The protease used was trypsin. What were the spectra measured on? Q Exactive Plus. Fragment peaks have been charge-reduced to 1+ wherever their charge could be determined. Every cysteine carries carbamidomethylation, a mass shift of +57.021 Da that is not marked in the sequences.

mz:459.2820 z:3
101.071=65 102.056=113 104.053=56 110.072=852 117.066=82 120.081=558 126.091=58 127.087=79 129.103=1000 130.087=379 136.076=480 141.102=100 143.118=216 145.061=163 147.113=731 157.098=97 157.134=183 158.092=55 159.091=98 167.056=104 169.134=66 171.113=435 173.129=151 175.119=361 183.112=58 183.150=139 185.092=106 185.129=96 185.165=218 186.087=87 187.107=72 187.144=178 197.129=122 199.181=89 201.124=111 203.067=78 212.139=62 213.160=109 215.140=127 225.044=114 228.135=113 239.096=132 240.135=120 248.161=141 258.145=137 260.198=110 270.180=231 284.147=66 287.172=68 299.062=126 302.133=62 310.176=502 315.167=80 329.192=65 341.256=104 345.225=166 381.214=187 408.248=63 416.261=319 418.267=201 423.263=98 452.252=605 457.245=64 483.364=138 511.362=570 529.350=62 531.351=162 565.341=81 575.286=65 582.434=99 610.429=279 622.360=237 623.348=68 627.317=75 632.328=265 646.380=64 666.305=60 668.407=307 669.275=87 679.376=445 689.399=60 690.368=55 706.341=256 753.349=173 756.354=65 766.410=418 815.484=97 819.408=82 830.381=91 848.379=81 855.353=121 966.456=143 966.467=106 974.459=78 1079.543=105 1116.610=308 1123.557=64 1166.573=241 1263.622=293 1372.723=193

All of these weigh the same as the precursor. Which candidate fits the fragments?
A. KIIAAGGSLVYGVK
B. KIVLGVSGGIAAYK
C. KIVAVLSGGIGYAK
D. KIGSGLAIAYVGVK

B fits best. For the b and y ions, the match counts are 2 for A, 11 for B, 4 for C and 2 for D.

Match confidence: high, 99%
Annotation: 129.103 is y1-H2O | 130.087 is y1-NH3 | 136.076 is immonium Y | 147.113 is y1 | 228.135 is int(GGI) | 270.180 is int(VLG) | 310.176 is y2 | 315.167 is int(SGGI) | 341.256 is b3 | 381.214 is y3 | 452.252 is y4 | 483.364 is a5 | 511.362 is b5 | 565.341 is y5 | 582.434 is a6 | 610.429 is b6 | 622.360 is y6 | 679.376 is y7 | 766.410 is y8